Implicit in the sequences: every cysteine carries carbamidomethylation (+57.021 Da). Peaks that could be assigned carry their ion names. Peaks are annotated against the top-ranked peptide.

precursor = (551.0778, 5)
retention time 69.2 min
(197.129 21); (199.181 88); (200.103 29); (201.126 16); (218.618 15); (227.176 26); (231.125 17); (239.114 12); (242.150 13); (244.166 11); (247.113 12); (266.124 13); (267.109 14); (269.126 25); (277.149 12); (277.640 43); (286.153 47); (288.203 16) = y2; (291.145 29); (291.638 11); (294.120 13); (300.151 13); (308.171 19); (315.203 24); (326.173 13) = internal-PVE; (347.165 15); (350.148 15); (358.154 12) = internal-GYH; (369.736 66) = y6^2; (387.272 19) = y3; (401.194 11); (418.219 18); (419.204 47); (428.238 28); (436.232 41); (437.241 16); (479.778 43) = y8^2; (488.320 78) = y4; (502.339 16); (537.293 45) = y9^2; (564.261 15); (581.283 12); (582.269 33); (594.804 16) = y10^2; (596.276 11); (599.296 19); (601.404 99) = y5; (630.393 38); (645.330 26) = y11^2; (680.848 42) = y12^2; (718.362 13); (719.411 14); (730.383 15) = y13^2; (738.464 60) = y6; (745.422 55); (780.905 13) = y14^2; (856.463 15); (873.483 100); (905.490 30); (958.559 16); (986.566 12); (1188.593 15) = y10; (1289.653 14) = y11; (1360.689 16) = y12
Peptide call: [Carbamyl]-KHQYPVEEHTVATDDGYHLTVLR, low

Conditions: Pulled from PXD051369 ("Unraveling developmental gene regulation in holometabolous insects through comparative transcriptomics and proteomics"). The specimen is from Bombyx mori. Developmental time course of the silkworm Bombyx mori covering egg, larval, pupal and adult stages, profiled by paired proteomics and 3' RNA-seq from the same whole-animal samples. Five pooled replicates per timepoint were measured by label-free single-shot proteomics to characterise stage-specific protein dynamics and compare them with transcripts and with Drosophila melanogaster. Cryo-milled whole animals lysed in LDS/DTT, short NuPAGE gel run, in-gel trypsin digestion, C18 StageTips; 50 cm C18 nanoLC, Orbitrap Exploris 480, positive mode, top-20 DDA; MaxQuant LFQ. Sample conditions: material: whole animal; time: egg, freshly laid (white); stage: egg. The proteins were cleaved with trypsin. Precursors were fragmented using HCD; instrument: Orbitrap Exploris 480.